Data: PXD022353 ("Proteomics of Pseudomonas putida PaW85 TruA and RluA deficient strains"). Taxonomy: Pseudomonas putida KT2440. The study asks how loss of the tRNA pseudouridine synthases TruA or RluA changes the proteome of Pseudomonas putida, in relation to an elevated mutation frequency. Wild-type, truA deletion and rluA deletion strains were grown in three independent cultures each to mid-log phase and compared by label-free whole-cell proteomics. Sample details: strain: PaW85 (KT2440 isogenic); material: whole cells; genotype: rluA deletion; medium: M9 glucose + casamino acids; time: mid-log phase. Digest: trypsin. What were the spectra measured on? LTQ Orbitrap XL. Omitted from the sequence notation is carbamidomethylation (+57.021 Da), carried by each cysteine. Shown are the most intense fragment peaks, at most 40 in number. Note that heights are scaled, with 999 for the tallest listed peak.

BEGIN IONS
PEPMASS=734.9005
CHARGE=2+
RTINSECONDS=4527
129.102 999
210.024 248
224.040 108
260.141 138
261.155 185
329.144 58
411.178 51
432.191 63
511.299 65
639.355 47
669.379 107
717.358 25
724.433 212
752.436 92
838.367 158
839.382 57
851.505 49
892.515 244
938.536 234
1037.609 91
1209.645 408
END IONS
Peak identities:
m/z 261.155: y2+
m/z 511.299: y4+
m/z 639.355: y5+
m/z 752.436: y6+
m/z 851.505: y7+
m/z 938.536: y8+
m/z 1037.609: y9+
m/z 1209.645: y11+
m/z 669.379: y12++
m/z 260.141: b2+
m/z 432.191: b4+
m/z 717.358: b7+
m/z 129.102: y1-H2O+
Top hit: MKGDVSVIQHLNK [99%]
Molecular formula: C63H109N19O19S
Calculated mass: 1467.7868 Da
Precursor mass error: -0.2 ppm
Source protein: Bacterioferritin (bfr-II, Q88NX1)
Protein's organism: Pseudomonas putida
Residues whose order the peaks leave open: G3-D4, H10-L11, N12-K13